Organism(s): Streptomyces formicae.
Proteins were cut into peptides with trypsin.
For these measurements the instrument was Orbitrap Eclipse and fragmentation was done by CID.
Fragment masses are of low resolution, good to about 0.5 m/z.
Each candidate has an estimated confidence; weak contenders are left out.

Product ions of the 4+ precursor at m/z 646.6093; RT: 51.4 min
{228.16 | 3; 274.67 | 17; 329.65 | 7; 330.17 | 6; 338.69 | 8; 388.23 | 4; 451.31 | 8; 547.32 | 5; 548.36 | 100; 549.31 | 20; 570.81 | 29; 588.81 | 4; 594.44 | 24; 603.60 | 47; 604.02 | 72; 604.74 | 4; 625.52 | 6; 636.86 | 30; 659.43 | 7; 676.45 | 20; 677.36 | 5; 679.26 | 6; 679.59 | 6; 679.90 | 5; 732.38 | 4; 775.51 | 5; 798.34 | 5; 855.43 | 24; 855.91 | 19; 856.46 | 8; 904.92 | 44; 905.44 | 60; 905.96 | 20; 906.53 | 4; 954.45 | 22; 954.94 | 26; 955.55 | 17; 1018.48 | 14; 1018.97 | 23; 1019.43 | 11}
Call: [TMTpro]-GANGQPALTTHDQNVVQPK[TMTpro]
Estimated confidence: 99%
Not ruled out: nothing close
Mods: a TMTpro tag on the N-terminus and a TMTpro tag on K19
Calculated mass: 2582.4062 Da
Explained intensity: 42%
Backbone bonds with an ion: 8 of 18
Protein match: Cytochrome (KY5_6931, A0A291QJP6)
Residues: 675-693
Protein's organism: Streptomyces formicae
Residues the ladder does not order: G1-N3, G4-Q5, P6-Q13
Marked peaks:
338.69,y3²⁺
388.23,y4²⁺
451.31,y1
547.32,b3
548.36,y2
549.31,y2 iso1
659.43,y3-NH3
676.45,y3
677.36,y3 iso1
679.90,y16³⁺
732.38,b5
775.51,y4
798.34,b13²⁺
855.43,b14²⁺
905.44,b15²⁺
954.94,b16²⁺
1018.48,b17²⁺